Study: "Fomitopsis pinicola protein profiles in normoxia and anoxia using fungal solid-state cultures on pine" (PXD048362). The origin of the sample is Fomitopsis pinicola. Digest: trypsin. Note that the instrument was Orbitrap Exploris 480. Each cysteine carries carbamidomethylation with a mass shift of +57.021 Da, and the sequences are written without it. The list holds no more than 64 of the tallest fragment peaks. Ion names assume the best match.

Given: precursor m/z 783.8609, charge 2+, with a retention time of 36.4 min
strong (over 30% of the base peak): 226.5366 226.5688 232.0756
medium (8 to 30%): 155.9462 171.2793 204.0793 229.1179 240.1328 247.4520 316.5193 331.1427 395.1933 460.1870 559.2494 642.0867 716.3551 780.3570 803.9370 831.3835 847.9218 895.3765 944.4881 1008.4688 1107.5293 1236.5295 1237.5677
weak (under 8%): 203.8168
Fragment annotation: 395.1933 -> y3 +M(ox)TK; 780.3570 -> y7; 895.3765 -> y8 +D; 1008.4688 -> y9 +I; 1107.5293 -> y10 +V; 232.0756 -> b2 +AC; 331.1427 -> b3 +V; 460.1870 -> b4 +E; 559.2494 -> b5 +V; 716.3551 -> y7-CH4SO; 831.3835 -> y8-CH4SO; 204.0793 -> a2
Candidates, best first:
- ACVEVIDNDGVM(ox)TK | 99%
Modifications: oxidation on M12 | Calculated monoisotopic mass: 1565.7065 Da | Error: +0.4 ppm | Bonds covered: 7 of 13 | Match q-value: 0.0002 | Protein: Isocitrate dehydrogenase [NADP] (FOMPIDRAFT_1022528, S8EIW0) | Measured neutral mass: 1565.707 Da | Residues the ladder does not order: A1-C2, N8-V11, M12-K14